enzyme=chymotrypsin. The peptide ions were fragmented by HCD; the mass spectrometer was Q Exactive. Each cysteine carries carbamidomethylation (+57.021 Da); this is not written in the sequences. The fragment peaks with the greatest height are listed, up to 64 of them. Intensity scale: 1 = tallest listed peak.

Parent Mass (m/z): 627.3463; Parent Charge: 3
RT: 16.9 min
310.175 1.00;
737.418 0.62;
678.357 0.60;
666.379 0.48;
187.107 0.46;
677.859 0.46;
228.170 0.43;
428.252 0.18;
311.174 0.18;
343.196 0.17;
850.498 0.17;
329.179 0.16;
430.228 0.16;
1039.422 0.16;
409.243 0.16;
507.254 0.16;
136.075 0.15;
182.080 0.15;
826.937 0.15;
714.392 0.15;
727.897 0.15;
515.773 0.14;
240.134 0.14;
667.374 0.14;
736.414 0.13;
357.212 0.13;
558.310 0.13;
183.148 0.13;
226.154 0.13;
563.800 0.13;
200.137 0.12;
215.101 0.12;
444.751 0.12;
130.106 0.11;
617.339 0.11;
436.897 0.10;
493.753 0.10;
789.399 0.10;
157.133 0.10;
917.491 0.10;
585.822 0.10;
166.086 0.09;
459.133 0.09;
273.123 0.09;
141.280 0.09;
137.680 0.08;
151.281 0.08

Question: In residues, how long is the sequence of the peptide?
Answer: Length: 17 residues.

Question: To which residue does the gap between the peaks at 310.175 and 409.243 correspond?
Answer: Between the peaks lies a gap of 99.068, matching valine (V), for which the residue mass is 99.068.

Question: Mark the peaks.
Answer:
y1 +Y 182.080
y2 +K 310.175
y3 +V 409.243
y6 +GTV 666.379
y7 +A 737.418
y8 +I 850.498
y15^2 826.937
b2 +KV 228.170
b3 +D 343.196
b4 +S 430.228
b9^2 515.773
b9-NH3^2 507.254
b10-NH3^2 563.800
b13-H2O^2 677.859
internal VD-CO 187.107
internal VD 215.101
internal PK 226.154
internal AGTV 329.179
internal GTVV 357.212
internal PKNFNI 714.392
Imm-Y 136.075
b13-H2O^2 M+1 678.357

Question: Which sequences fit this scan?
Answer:
* KVDSPKNFNIAGTVVKY	confident, 98%

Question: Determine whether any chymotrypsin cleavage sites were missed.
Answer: 1 found, after F8.

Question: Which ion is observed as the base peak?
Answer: Peak m/z 310.175 -> y2: the last 2 residues (KY), charge 1+.

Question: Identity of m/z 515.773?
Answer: The peak at m/z 515.773 is b9^2: the first 9 residues (KVDSPKNFN), charge 2+.

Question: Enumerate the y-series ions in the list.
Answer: y1, y2, y3, y6, y7, y8 and y15.